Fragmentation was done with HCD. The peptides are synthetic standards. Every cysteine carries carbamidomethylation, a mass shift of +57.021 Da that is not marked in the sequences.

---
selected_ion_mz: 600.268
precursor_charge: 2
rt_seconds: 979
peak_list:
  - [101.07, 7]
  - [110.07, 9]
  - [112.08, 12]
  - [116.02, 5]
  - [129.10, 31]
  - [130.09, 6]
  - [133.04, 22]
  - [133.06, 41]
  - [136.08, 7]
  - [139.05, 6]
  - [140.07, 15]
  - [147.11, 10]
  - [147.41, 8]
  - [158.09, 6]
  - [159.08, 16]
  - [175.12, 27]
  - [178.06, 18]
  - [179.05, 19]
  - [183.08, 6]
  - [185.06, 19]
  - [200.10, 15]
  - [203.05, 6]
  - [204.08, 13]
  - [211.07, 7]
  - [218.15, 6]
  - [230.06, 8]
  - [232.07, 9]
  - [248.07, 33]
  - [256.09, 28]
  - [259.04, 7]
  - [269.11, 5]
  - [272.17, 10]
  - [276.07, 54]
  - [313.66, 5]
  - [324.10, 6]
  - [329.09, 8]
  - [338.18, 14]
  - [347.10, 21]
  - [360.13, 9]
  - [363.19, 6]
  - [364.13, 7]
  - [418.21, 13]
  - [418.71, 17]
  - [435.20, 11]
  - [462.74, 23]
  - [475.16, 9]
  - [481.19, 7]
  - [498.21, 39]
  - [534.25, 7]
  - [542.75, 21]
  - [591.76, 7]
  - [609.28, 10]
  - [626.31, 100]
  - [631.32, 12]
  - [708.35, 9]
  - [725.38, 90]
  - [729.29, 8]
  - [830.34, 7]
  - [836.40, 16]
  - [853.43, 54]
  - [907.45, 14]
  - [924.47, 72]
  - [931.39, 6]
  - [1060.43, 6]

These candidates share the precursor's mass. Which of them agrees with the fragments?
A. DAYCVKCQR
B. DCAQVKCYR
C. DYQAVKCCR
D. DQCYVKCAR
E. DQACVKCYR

Option B: DCAQVKCYR. Matching b and y ions: 2 for A, 14 for B, 2 for C, 2 for D and 9 for E.

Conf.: confident, 99%
Fragment matches: immonium Q = 101.07, immonium C(cam) = 133.04, immonium Y = 136.08, y1-NH3 = 158.09, y1 = 175.12, int AQ = 200.10, int CA-CO = 204.08, int CA = 232.07, a2 = 248.07, b2 = 276.07, y4++ = 313.66, int CY = 324.10, b3-H2O = 329.09, y2 = 338.18, b3 = 347.10, int CAQ = 360.13, y5++ = 363.19, y6-NH3++ = 418.71, y7++ = 462.74, b4 = 475.16, y3-NH3 = 481.19, y3 = 498.21, y8++ = 542.75, precursor-NH3++ = 591.76, y4-NH3 = 609.28, y4 = 626.31, y5-NH3 = 708.35, y5 = 725.38, y6-NH3 = 836.40, y6 = 853.43, y7-NH3 = 907.45, y7 = 924.47